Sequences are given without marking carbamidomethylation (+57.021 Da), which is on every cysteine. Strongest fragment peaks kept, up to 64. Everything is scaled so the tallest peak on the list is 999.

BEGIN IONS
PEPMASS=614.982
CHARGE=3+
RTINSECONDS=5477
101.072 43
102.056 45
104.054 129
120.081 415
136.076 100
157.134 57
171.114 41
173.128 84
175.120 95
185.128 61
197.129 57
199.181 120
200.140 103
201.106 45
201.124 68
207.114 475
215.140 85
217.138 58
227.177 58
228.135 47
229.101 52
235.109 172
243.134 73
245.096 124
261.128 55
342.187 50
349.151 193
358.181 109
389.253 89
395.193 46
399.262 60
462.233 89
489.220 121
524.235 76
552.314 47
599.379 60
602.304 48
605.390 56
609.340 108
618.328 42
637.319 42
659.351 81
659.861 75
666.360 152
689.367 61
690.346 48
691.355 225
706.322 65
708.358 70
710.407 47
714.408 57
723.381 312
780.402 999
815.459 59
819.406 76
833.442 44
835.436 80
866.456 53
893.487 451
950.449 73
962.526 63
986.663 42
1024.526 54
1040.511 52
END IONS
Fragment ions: y1 +R at 175.12, y3 +TI at 389.25, y4 +Y at 552.31, y5 +G at 609.34, y6 +G at 666.36, y7 +G at 723.38, y8 +G at 780.40, y9 +L at 893.49, y10 +M at 1024.53, y13++ +PM(ox)L at 691.36, b2 +SF at 235.11, b3 +N at 349.15, b4 +L at 462.23, b6 +PM(ox) at 706.32, b7 +L at 819.41, b8 +M at 950.45, y13-CH4SO++ at 659.35, a2 at 207.11, int. LG at 171.11, int. TI-H2O at 197.13, int. NL-CO at 200.14, int. TI at 215.14, int. NL at 228.14, int. PM(ox) at 245.10, int. M(ox)L at 261.13, int. LPM(ox) at 358.18, int. PM(ox)LM at 489.22, int. PM(ox)LML at 602.30, M immonium at 104.05, F immonium at 120.08, Y immonium at 136.08
Proposed peptides:
  SFNLPM(ox)LMLGGGGYTIR - 0.98
Intensity explained: 73%
Source protein: Histone deacetylase 1 (HDAC1, Q13547)
Residues: 290-306
Observed mass: 1841.924 Da

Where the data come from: Source species: Homo sapiens. The sample: extract: whole proteome; method: triplex SILAC (light/medium/heavy), basic reversed-phase fractionation, Q Exactive; silac mix: light DMSO, medium lenalidomide 1 uM, heavy lenalidomide 10 uM; fraction: 13. Digest: trypsin. Fragmented by HCD.